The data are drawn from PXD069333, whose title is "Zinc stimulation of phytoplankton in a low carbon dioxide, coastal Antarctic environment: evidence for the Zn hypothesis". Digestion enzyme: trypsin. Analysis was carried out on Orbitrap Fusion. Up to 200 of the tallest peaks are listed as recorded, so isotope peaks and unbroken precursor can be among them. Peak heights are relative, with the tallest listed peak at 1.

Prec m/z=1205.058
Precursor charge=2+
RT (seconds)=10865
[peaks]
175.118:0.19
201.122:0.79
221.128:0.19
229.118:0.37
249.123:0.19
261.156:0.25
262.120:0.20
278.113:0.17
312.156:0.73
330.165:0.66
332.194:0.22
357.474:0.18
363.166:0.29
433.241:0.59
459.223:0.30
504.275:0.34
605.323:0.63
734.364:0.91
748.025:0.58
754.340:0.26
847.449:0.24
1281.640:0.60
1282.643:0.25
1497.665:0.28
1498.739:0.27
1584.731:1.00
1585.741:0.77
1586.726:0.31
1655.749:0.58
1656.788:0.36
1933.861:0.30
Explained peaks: no ion series assigned
Match: unassigned